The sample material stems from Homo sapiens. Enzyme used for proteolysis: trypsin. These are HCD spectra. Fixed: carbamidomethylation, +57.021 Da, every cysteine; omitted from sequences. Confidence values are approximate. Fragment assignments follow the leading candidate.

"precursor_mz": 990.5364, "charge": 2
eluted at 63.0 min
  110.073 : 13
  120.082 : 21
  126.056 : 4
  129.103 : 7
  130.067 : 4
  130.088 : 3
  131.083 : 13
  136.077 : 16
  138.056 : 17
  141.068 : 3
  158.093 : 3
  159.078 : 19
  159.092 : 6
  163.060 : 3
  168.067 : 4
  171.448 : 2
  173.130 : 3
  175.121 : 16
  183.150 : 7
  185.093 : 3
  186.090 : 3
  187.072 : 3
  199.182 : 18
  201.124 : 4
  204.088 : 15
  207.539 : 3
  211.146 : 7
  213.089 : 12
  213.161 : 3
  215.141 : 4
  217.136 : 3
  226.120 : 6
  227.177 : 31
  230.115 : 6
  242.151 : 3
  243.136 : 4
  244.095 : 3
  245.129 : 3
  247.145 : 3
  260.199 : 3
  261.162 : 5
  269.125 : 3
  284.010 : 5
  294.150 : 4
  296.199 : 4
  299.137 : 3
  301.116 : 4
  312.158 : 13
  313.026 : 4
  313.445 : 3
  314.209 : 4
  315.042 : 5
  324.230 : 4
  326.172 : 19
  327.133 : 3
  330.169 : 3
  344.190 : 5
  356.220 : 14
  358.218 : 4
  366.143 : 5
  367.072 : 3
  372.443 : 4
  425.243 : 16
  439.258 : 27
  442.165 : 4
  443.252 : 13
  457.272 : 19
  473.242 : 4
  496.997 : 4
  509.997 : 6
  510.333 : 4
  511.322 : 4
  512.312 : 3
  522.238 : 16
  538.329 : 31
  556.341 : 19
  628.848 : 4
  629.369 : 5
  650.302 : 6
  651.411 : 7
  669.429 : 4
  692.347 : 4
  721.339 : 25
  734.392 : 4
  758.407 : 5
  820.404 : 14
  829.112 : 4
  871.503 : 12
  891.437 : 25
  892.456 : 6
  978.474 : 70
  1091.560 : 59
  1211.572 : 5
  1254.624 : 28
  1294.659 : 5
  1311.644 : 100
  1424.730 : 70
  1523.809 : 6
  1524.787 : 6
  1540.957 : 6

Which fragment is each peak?
| m/z | ion |
|---|---|
| 175.121 | y1 +R |
| 522.238 | y4 +SME |
| 650.302 | y5 +Q |
| 721.339 | y6 +A |
| 820.404 | y7 +V |
| 891.437 | y8 +A |
| 978.474 | y9 +S |
| 1091.560 | y10 +I |
| 1254.624 | y11 +Y |
| 1311.644 | y12 +G |
| 1424.730 | y13 +L |
| 1523.809 | y14 +V |
| 227.177 | b2 +LL |
| 356.220 | b3 +E |
| 457.272 | b4 +T |
| 556.341 | b5 +V |
| 669.429 | b6 +L |
| 158.093 | y1-NH3 |
| 439.258 | b4-H2O |
| 538.329 | b5-H2O |
| 651.411 | b6-H2O |
| 871.503 | b8-H2O |
| 199.182 | a2 |
| 131.083 | SA-CO internal |
| 141.068 | SA-H2O internal |
| 159.078 | SA internal |
| 173.130 | TV-CO internal |
| 201.124 | TV internal |
| 213.161 | VL internal |
| 215.141 | LE-CO internal |
| 242.151 | AVA internal |
| 243.136 | LE internal |
| 296.199 | TVL-H2O internal |
| 312.158 | ETV-H2O internal |
| 314.209 | TVL internal |
| 330.169 | ETV internal |
| 443.252 | LETV internal |
| 136.077 | immonium Y |

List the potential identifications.
LLETVLGYISAVAQSMER
Estimated confidence: high

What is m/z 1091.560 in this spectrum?
m/z 1091.560 is due to y10, that is, the last 10 residues (ISAVAQSMER), charge 1+.

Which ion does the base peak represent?
The signal at m/z 1311.644 corresponds to y12, namely the last 12 residues (GYISAVAQSMER), charge 1+.